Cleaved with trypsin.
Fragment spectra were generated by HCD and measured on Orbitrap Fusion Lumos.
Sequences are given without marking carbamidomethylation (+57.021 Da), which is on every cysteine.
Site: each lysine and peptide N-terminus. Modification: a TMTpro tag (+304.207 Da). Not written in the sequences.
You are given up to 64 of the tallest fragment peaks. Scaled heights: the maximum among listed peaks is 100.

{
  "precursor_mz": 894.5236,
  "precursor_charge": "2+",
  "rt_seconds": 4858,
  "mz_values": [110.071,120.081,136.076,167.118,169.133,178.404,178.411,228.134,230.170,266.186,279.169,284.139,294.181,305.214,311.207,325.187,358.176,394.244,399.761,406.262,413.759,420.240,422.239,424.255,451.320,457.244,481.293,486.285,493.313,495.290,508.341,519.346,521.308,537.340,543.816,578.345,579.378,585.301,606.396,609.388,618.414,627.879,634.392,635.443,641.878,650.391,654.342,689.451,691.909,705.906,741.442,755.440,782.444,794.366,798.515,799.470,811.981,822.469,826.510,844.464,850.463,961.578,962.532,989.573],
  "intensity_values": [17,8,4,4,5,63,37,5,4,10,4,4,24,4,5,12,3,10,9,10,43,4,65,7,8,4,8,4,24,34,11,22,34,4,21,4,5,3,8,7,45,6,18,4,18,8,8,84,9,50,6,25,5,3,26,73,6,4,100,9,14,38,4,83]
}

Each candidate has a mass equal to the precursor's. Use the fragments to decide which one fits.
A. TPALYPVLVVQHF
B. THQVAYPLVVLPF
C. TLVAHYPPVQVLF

The peptide is TLVAHYPPVQVLF (C). The matched b and y ions number 3 for A, 3 for B and 15 for C.

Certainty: 99%
Ions assigned: b(5) = 826.510, b(4) = 689.451, b(6) = 989.573, y(7) = 799.470, internal PPVQ = 422.239, b(10)++ = 705.906, b(3) = 618.414, a(6) = 961.578, internal PPVQV = 521.308, b(6)++ = 495.290, a(5) = 798.515, b(11)++ = 755.440, internal PPV = 294.181, b(2) = 519.346, b(7)++ = 543.816, internal PPVQVL = 634.392, b(9)++ = 641.878, imm. H = 110.071, internal PVQ = 325.187, b(1) = 406.262, imm. F = 120.081, internal PVQV = 424.255, b(12)++ = 811.981, internal VQ = 228.134, y(7)-NH3 = 782.444, tag ion = 305.214, imm. Y = 136.076, internal PVQVL = 537.340, y(8) = 962.532, internal YPPV = 457.244, b(6)-H2O++ = 486.285, y(2) = 279.169, internal YPP = 358.176